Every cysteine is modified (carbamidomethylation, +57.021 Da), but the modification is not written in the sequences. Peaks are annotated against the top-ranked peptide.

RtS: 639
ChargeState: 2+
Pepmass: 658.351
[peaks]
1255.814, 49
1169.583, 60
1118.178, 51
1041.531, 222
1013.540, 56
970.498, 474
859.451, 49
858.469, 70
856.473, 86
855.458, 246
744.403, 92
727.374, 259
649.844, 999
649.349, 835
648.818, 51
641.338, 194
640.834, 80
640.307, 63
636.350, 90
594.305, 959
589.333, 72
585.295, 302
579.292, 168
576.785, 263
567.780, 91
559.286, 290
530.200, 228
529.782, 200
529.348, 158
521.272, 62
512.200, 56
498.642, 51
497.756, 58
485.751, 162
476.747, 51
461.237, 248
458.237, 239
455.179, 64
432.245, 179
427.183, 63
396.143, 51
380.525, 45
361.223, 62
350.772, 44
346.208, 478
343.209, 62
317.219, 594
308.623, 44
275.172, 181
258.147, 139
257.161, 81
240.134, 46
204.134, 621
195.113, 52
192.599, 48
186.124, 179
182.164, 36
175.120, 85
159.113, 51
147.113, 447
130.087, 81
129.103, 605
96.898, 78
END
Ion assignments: 147.113 [y1] | 275.172 [y2] | 346.208 [y3] | 461.237 [y4] | 589.333 [y5] | 858.469 [y8] | 343.209 [b3] | 458.237 [b4] | 559.286 [b5] | 727.374 [b7] | 855.458 [b8] | 970.498 [b9] | 485.751 [b9 2+] | 1041.531 [b10] | 521.272 [b10 2+] | 1169.583 [b11] | 585.295 [b11 2+] | 129.103 [y1-H2O] | 130.087 [y1-NH3] | 257.161 [y2-H2O] | 258.147 [y2-NH3] | 476.747 [b9-H2O 2+] | 576.785 [b11-NH3 2+] | 159.113 [a2] | 1013.540 [a10] | 649.349 [precursor-H2O 2+] | 649.844 [precursor-NH3 2+]
Top candidate: SVRDTPAKN[+0.9840]AQK (99%)
PTMs: deamidation on N9
Molecular formula: C54H94N18O20
Observed mass: 1314.687 Da
Order not fixed by the main ion series: S1-R3, P6-A7

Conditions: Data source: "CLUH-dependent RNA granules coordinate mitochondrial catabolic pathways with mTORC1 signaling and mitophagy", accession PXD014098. Sample source (organism): Mus musculus. Experimental condition: material: primary hepatocytes; genotype: liver-specific Cluh knockout. Enzyme: trypsin. MS instrument: Q Exactive | fragmentation: HCD.